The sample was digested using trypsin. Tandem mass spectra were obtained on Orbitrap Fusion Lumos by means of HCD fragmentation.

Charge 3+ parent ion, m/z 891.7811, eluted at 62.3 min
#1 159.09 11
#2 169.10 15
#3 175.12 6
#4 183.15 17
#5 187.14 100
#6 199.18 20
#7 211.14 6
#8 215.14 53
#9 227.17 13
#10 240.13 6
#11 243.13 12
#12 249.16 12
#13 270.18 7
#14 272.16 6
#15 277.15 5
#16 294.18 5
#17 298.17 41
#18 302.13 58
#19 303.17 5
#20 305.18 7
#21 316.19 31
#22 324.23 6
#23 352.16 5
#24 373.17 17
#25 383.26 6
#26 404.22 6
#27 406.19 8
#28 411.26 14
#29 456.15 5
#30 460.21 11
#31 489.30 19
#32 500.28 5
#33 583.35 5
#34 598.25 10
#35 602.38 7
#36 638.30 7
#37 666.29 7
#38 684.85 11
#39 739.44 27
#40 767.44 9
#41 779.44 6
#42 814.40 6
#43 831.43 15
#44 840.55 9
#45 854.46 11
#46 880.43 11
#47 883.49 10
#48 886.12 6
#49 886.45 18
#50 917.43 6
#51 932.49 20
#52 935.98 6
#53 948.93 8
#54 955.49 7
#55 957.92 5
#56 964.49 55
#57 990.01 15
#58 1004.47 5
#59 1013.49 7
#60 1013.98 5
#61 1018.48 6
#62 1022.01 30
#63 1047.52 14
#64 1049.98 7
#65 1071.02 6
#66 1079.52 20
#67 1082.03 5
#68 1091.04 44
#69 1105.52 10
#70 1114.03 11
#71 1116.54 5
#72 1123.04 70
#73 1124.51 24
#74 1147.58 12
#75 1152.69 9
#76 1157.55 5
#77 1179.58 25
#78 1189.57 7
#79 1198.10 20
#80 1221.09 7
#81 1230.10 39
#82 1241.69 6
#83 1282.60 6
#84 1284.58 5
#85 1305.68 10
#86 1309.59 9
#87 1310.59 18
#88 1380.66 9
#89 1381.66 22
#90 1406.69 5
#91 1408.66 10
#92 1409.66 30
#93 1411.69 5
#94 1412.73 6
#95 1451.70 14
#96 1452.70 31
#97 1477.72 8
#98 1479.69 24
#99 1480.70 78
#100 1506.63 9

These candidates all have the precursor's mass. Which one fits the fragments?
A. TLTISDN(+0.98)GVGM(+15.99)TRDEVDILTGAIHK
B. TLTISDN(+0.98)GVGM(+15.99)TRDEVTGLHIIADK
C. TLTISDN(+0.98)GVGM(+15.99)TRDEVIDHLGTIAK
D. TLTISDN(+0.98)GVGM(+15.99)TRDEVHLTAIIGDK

C fits best. Totals of matched b and y ions: 11 for A, 10 for B, 13 for C and 10 for D.

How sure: near certain, 99%
Peak identities: 187.14 = a2, 215.14 = b2, 272.16 = int(LGT), 298.17 = b3-18, 316.19 = b3, 411.26 = b4-18, 489.30 = y5, 602.38 = y6, 739.44 = y7, 886.45 = y16^2, 932.49 = y18-64^2, 935.98 = y17^2, 955.49 = y18-18^2, 964.49 = y18^2, 990.01 = y19-64^2, 1013.49 = y19-17^2, 1022.01 = y19^2, 1047.52 = y20-64^2, 1079.52 = y20^2, 1091.04 = y21-64^2, 1114.03 = y21-18^2, 1123.04 = y21^2, 1147.58 = y22-64^2, 1179.58 = y22^2, 1198.10 = y23-64^2, 1221.09 = y23-18^2, 1230.10 = y23^2